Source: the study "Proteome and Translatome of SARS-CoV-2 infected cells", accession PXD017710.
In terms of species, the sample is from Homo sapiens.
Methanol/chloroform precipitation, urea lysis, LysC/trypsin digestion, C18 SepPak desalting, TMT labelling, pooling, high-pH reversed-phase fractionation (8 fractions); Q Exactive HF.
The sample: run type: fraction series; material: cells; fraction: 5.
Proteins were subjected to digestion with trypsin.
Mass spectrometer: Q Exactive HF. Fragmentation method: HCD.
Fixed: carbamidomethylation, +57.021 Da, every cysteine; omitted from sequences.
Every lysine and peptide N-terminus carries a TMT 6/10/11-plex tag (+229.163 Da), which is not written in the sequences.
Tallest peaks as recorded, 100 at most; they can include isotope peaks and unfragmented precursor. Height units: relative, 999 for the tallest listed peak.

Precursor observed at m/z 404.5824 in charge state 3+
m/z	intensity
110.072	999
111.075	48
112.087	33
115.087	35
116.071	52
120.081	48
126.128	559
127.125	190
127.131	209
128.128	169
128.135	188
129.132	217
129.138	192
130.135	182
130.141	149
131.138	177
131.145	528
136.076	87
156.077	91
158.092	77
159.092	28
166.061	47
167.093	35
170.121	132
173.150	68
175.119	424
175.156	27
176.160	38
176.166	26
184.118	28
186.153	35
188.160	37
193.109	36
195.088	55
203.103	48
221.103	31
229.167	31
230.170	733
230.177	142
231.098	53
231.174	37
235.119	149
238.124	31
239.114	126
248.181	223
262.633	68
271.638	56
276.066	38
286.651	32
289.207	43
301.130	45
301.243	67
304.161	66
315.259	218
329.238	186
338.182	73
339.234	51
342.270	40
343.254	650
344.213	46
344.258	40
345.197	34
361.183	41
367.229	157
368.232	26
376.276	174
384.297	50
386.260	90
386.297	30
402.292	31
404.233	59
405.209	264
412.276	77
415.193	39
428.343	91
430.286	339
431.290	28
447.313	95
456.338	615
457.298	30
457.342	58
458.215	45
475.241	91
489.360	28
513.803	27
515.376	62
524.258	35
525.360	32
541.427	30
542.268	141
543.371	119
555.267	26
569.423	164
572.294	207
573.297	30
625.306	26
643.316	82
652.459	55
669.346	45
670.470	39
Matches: {"LLLTHTER": "99%"}
Mods: only the fixed ones
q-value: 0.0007
Source protein: Cell surface A33 antigen (GPA33, Q99795)
Organism: Homo sapiens
Precursor neutral mass: 1210.725 Da
Residues whose order the peaks leave open: H5-T6
Annotation:
110.072 imm(H)
111.075 imm(H) isotope
112.087 imm(R-NH3)
126.128 reporter
127.125 reporter
127.131 reporter
128.128 reporter
128.135 reporter
129.132 reporter
129.138 reporter
130.135 reporter
130.141 reporter
131.138 reporter
131.145 reporter
158.092 y1-NH3
175.119 y1
203.103 int TE-CO
221.103 int TH-H2O
230.170 cleaved tag
231.098 int TE
231.174 cleaved tag isotope
239.114 int TH
262.633 y4-H2O++
271.638 y4++
304.161 y2
315.259 a1
343.254 b1
344.258 b1 isotope
428.343 a2
456.338 b2
457.342 b2 isotope
524.258 y4-H2O
541.427 a3
542.268 y4
569.423 b3
625.306 y5-H2O
643.316 y5
652.459 b4-H2O
670.470 b4